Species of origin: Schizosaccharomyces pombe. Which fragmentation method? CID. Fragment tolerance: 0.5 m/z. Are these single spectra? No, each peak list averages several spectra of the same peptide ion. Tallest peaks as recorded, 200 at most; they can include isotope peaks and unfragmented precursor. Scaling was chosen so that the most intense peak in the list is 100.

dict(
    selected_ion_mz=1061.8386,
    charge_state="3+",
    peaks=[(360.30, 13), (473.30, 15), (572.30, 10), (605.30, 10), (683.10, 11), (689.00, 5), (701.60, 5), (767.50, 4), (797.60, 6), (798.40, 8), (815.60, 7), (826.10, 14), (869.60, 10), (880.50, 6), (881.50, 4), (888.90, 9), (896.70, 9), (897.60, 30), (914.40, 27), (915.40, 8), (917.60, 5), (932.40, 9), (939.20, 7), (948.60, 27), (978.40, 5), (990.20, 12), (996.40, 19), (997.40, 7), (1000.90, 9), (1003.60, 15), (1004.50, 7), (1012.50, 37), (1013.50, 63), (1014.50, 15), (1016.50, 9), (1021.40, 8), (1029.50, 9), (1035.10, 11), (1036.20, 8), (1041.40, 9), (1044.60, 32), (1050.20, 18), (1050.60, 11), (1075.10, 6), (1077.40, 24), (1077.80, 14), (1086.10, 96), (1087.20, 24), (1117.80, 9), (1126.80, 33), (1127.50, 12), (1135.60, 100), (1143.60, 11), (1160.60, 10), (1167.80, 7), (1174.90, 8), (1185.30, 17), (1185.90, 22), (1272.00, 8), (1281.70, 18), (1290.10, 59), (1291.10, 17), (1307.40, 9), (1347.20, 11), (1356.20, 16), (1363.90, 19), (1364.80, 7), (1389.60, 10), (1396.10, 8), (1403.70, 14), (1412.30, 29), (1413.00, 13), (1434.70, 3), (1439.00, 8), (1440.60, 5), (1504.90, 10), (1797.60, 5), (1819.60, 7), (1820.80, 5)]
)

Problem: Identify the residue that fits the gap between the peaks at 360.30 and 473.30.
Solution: The peaks are 113.00 apart, matching leucine or isoleucine (L/I) with residue mass 113.08.

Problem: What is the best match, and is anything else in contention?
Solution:
- LDDNFPLVVFQTGSGTQSNM[+15.9949]NSNEVIANR (0.99)

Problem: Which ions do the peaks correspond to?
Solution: y3 360.30 | y4 473.30 | y5 572.30 | b5 605.30 | y6 701.60 | b14 2+ 767.50 | y7-NH3 or b7-NH3 798.40 | y15 2+ 826.10 | y16 2+ 869.60 | y17-H2O 2+ 888.90 | b8 914.40 | b8 M+1 915.40 | y18 2+ 948.60 | b9-NH3 996.40 | b9-NH3 M+1 997.40 | y19-H2O 2+ 1003.60 | y19 2+ 1012.50 | b9 1013.50 | b9 M+1 1014.50 | y9 1016.50 | y20 2+ 1086.10 | y21 2+ 1135.60 | b10-NH3 1143.60 | b10 1160.60 | y22 2+ or b22 2+ 1185.30 | y24 2+ 1290.10 | b25-H2O 2+ 1347.20 | b25 2+ 1356.20 | y25 2+ 1363.90 | b12 1389.60 | b26-H2O 2+ 1403.70 | b26 2+ 1413.00 | b27-H2O 2+ 1439.00

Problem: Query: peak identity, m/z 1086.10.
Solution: m/z 1086.10 is labelled y20 2+, which refers to the last 20 residues (FQTGSGTQSNMNSNEVIANR), charge 2+.

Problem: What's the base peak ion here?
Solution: m/z: 1135.60 | Ion: y21 2+ | Description: the last 21 residues (VFQTGSGTQSNMNSNEVIANR), charge 2+

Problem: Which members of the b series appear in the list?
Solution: b5, b8, b9, b10, b12, b14, b25 and b26.

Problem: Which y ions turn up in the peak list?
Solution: y3, y4, y5, y6, y9, y15, y16, y18, y19, y20, y21, y24 and y25.